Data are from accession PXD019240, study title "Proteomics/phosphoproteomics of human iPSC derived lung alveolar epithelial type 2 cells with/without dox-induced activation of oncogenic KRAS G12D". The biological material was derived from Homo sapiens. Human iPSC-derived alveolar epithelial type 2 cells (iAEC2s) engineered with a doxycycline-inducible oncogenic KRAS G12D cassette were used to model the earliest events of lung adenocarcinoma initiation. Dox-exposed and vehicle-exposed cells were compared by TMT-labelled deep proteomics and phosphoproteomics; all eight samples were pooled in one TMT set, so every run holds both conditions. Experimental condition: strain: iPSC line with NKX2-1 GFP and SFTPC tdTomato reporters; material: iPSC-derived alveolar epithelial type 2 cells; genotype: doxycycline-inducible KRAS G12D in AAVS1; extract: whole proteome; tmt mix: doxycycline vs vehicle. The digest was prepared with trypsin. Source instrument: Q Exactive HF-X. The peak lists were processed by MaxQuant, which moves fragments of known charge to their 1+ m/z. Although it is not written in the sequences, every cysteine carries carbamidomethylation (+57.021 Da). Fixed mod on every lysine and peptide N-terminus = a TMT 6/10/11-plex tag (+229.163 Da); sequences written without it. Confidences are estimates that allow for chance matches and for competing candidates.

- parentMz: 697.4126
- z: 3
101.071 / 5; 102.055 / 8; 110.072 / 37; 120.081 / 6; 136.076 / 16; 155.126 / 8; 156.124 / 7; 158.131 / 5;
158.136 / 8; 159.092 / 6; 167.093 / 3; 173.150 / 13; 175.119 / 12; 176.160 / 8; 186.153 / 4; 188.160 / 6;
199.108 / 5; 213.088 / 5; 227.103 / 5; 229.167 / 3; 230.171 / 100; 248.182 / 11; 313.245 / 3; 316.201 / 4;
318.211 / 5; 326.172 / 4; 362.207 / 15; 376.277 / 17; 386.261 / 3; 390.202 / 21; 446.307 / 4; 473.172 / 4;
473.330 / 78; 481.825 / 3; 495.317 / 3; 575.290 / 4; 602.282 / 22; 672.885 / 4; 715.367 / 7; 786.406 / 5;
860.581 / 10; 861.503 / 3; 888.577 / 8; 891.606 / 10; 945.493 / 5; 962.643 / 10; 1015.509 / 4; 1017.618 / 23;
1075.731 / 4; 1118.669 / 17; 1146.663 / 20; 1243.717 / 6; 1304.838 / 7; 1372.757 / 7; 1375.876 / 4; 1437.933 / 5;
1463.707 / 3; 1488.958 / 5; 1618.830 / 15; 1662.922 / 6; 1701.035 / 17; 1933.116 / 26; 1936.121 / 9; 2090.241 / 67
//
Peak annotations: 101.071 is imm(Q), 230.171 is cleaved tag, 362.207 is a1, 376.277 is y1, 390.202 is b1, 446.307 is y4^2, 481.825 is y5^2, 602.282 is b3, 715.367 is b4, 786.406 is b5, 891.606 is y4, 962.643 is y5, 1015.509 is b7, 1075.731 is y6, 1304.838 is y8, 1375.876 is y9, 1488.958 is y10, 1701.035 is y12, 2090.241 is prec
First choice: CPDIATQLAGTKK (prob. 99%)
Mods: only the fixed ones
Precursor mass error: -0.7 ppm
Explained intensity: 42%
Backbone bonds with an ion: 8 of 12
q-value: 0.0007
Protein match: Glutathione synthetase (GSS, P48637)